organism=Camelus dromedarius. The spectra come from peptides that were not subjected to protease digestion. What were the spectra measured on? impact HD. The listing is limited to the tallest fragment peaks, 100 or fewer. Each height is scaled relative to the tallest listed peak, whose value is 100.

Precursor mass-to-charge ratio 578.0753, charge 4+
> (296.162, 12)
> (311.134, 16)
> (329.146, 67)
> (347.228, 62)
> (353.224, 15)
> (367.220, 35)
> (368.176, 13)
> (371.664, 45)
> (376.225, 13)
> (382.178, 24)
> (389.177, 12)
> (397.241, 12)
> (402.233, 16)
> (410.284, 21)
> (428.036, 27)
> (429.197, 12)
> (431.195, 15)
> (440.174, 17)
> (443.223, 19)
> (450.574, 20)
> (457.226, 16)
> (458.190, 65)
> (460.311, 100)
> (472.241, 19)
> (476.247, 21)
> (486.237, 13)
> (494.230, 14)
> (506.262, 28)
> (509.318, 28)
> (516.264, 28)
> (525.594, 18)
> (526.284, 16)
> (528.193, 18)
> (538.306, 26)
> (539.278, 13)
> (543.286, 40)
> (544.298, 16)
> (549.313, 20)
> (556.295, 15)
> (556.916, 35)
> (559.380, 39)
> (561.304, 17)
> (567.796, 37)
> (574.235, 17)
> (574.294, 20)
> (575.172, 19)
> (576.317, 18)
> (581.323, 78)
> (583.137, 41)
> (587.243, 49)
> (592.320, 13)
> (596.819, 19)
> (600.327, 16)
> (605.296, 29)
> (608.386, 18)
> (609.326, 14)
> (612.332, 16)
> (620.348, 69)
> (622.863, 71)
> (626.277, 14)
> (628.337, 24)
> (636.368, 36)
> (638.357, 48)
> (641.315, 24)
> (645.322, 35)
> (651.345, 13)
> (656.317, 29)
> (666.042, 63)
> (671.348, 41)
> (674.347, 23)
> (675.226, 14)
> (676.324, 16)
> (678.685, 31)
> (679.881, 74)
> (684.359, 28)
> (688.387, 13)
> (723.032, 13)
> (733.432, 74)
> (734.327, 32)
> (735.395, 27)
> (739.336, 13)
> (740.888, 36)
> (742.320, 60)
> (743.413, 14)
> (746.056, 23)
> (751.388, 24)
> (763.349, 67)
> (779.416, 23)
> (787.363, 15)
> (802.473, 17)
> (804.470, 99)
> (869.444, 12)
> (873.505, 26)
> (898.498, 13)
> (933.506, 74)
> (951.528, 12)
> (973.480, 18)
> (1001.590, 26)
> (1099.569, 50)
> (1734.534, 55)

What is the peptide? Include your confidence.
EAIPRALAENSGVKANEVISKL
Confidence: very high, 99%

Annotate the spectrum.
347.228 -> y3, 460.311 -> y4, 559.380 -> y5, 802.473 -> y7, 873.505 -> y8, 1001.590 -> y9, 622.863 -> y12(2+), 679.881 -> y13(2+), 666.042 -> y19(3+), 638.357 -> b6, 376.225 -> b7(2+), 951.528 -> b9, 735.395 -> y14-H2O(2+), 296.162 -> b3-H2O, 549.313 -> b5-H2O, 620.348 -> b6-H2O, 733.432 -> b7-H2O, 367.220 -> b7-H2O(2+), 804.470 -> b8-H2O, 933.506 -> b9-H2O, 567.796 -> b11-H2O(2+), 443.223 -> internal KANE, 509.318 -> internal PRALA